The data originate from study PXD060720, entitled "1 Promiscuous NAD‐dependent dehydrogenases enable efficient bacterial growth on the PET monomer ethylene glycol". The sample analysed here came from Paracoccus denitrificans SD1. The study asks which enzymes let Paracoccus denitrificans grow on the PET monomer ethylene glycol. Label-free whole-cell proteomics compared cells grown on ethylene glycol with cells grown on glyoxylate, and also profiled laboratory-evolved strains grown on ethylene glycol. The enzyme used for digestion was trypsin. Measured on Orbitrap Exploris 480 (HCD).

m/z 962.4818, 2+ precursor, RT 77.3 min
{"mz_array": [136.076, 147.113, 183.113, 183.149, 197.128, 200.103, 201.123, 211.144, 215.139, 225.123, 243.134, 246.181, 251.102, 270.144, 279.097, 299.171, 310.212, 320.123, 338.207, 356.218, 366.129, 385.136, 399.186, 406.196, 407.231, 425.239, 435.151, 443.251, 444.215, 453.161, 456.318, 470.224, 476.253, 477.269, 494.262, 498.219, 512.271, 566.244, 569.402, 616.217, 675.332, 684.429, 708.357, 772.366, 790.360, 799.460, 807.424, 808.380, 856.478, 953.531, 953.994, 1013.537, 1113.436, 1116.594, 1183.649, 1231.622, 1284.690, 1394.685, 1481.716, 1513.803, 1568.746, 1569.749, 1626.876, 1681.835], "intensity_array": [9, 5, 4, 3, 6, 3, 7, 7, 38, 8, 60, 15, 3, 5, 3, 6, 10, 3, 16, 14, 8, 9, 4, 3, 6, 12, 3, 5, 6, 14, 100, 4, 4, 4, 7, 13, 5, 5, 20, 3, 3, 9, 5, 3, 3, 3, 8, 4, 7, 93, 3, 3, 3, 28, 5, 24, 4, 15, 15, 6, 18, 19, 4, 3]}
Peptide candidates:
1. ELLSSYDYPGDDIPIVK, probability 99%
Formula: C88H134N18O30 | Theoretical neutral mass: 1922.9513 Da | Backbone bonds with an ion: 14 of 16 | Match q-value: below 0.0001 | Measured neutral mass: 1922.949 Da
Annotation: 147.113 y1, 246.181 y2, 456.318 y4, 569.402 y5, 684.429 y6, 799.460 y7, 856.478 y8, 953.531 y9, 477.269 y9(2+), 1116.594 y10, 1231.622 y11, 1394.685 y12, 1481.716 y13, 1568.746 y14, 1681.835 y15, 243.134 b2, 356.218 b3, 443.251 b4, 808.380 b7, 225.123 b2-H2O, 338.207 b3-H2O, 425.239 b4-H2O, 512.271 b5-H2O, 675.332 b6-H2O, 790.360 b7-H2O, 215.139 a2, 183.113 int. LS-H2O, 183.149 int. IP-CO, 201.123 int. LS, 211.144 int. IP, 251.102 int. SY, 279.097 int. YD, 310.212 int. PIV, 366.129 int. SYD, 385.136 int. PGDD, 453.161 int. SSYD, 498.219 int. PGDDI, 136.076 imm Y, 1569.749 y14 13C